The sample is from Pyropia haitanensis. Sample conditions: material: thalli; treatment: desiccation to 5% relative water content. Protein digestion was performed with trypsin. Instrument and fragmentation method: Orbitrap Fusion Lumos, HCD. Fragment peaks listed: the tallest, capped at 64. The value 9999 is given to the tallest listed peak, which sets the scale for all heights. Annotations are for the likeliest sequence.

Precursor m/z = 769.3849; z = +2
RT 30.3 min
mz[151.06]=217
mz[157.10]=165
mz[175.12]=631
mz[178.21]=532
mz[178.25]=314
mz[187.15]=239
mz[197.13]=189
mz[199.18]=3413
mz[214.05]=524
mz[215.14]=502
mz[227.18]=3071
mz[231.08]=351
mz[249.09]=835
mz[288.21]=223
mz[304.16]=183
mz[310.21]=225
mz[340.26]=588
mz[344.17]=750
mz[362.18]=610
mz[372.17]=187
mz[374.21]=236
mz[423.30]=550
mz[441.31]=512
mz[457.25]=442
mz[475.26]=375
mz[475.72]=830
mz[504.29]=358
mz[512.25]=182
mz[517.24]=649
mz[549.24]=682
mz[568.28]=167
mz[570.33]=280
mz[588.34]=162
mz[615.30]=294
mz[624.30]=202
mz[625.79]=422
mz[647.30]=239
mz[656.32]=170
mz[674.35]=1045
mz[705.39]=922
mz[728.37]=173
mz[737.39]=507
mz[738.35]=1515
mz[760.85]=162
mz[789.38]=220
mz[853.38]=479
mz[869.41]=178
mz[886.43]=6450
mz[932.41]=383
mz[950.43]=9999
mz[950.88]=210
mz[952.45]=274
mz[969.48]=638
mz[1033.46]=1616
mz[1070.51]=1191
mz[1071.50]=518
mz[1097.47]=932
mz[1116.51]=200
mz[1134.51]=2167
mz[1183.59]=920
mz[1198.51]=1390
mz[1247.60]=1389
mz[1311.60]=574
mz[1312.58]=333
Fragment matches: [(175.12, "y1"), (187.15, "int(LT-CO)"), (197.13, "int(LT-H2O)"), (199.18, "a2"), (215.14, "int(LT)"), (227.18, "b2"), (231.08, "int(TM(+15.99)-H2O)"), (249.09, "int(TM(+15.99))"), (304.16, "y2"), (340.26, "b3"), (344.17, "int(LTM(+15.99)-H2O)"), (362.18, "int(LTM(+15.99))"), (423.30, "b4-H2O"), (441.31, "b4"), (475.26, "int(ILTM(+15.99))"), (475.72, "y8 2+"), (504.29, "y4"), (517.24, "y9-CH4SO 2+"), (549.24, "y9 2+"), (570.33, "b5-H2O"), (588.34, "b5"), (647.30, "y11-H2O 2+"), (674.35, "y6-CH4SO"), (737.39, "precursor-CH4SO 2+"), (738.35, "y6"), (789.38, "y7-CH4SO"), (853.38, "y7"), (886.43, "y8-CH4SO"), (932.41, "y8-H2O"), (950.43, "y8"), (1033.46, "y9-CH4SO"), (1097.47, "y9"), (1134.51, "y10-CH4SO"), (1198.51, "y10"), (1247.60, "y11-CH4SO"), (1311.60, "y11")]
Peptide candidates:
* LILTM(+15.99)PDSM(+15.99)SIER (99%)
PTMs: oxidation on M5 and oxidation on M9
Calculated mass: 1536.7528 Da
Cleavages seen: 9 of 12
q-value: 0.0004
Order not fixed by the main ion series: S8-M9, S10-I11